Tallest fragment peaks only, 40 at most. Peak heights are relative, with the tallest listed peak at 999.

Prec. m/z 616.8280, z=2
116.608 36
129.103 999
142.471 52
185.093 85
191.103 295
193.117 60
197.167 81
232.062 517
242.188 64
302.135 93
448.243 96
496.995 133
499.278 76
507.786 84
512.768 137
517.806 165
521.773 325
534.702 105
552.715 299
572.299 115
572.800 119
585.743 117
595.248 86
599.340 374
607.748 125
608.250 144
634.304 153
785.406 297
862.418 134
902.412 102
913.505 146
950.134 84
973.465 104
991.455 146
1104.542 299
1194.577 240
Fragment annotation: 191.103 -> y2, 242.188 -> b2, 302.135 -> y3-18, 448.243 -> y4, 512.768 -> b9-18^2, 521.773 -> b9^2, 572.299 -> b10^2, 572.800 -> b10^2 13C, 599.340 -> b5, 634.304 -> y6, 785.406 -> b7, 862.418 -> y8, 913.505 -> b8, 991.455 -> y9, 1104.542 -> y10
Putative IDs: {"KLELDGEKETA": 0.99}
Chemical formula: C52H89N13O21
Explained intensity: 43%
Bond coverage: 8 of 10
From protein: Beta-adducin (ADD2, P35612)
Protein positions: 576-586
Organism: Homo sapiens
Order taken from the database: L4-D5, G6-E7

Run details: Organism(s): Homo sapiens. Note that fragmentation was by HCD.